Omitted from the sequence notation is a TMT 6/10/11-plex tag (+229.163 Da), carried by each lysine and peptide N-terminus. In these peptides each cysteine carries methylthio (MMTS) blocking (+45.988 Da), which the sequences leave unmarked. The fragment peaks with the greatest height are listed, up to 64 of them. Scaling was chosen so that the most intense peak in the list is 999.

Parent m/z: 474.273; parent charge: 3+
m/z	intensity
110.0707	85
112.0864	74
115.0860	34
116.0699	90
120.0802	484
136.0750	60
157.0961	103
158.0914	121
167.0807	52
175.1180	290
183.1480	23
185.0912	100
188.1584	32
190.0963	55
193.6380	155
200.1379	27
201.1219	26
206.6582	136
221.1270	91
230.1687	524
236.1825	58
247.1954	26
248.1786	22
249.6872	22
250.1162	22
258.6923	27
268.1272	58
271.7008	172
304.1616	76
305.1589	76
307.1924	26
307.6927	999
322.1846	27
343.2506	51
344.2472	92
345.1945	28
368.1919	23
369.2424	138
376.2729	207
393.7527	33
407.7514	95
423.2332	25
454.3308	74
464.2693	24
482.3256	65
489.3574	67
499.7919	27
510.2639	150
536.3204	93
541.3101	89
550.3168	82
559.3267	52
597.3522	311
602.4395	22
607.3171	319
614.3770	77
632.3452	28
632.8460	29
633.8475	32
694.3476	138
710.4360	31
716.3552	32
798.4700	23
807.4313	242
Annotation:
m/z 175.1180: y1
m/z 322.1846: y2
m/z 423.2332: y3
m/z 510.2639: y4
m/z 607.3171: y5
m/z 304.1616: y5 2+
m/z 694.3476: y6
m/z 807.4313: y7
m/z 193.6380: b1 2+
m/z 614.3770: b3
m/z 307.6927: b3 2+
m/z 407.7514: b5 2+
m/z 499.7919: b7 2+
m/z 550.3168: b8 2+
m/z 158.0914: y1-NH3
m/z 305.1589: y2-NH3
m/z 482.3256: b2-NH3
m/z 597.3522: b3-NH3
m/z 710.4360: b4-NH3
m/z 541.3101: b8-H2O 2+
m/z 157.0961: internal SP-CO
m/z 167.0807: internal SP-H2O
m/z 185.0912: internal SP
m/z 201.1219: internal IS
m/z 112.0864: Imm-R-NH3
m/z 120.0802: Imm-F
m/z 230.1687: cleaved tag
First choice: RIDISPSTFR
How sure: 99%
Modified residues: only the fixed ones
Chemical formula: C60[13C]4H106N17[15N]O18
Matched intensity: 69%
Backbone bonds with an ion: 8 of 9
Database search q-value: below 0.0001
Order taken from the database: I2-D3

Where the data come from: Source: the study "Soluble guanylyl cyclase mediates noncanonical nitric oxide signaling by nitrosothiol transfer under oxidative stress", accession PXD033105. Organisms in this study: Mus musculus and Rattus norvegicus. The study asks how soluble guanylyl cyclase (GC1) alpha subunit transfers nitrosothiols to other proteins (transnitrosation) under oxidative stress, including to oxidized thioredoxin 1 and RhoA. Cysteine S-nitrosation targets were identified by TMT-labelled quantitative proteomics with biotin-switch enrichment of modified peptides. Proteins were digested with trypsin. The data come from Q Exactive HF.